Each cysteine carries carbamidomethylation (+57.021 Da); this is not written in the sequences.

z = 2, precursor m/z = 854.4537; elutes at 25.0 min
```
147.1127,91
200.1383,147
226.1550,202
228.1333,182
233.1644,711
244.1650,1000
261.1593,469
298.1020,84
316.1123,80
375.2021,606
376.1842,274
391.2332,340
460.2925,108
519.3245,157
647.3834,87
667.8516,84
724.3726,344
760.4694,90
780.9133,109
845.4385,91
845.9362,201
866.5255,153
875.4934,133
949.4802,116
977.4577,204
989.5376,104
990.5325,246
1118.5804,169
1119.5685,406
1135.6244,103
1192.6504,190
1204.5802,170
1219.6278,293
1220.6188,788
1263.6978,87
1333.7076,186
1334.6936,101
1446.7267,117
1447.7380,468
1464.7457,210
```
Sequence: FLNLTEN(deam)DIQKFPK
Posterior probability: 0.95
Alternatives: FLN(deam)LTENDIQKFPK (0.05)
The fragments leave the site open.
Modified residues: deamidation on N7; Formula: C79H122N18O24; Intensity explained: 76%; Backbone bonds with an ion: 13 of 13; Protein's organism: Homo sapiens; Neutral mass: 1706.893 Da
Marked peaks under the best match:
y1 147.11
int(LN-28) 200.14
y2-18 226.16
int(LN) 228.13
a2 233.16
y2 244.17
b2 261.16
b3 375.20
y3 391.23
y4 519.32
y5 647.38
y12^2+ 724.37
y6 760.47
y13^2+ 780.91
precursor-18^2+ 845.44
precursor-17^2+ 845.94
y7 875.49
y8 990.53
y9 1119.57
y10 1220.62
y11 1333.71
b12-18 1446.73
y12 1447.74
b12 1464.75

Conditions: The sample was obtained from Homo sapiens. Protein cleavage by trypsin. Which fragmentation method? HCD.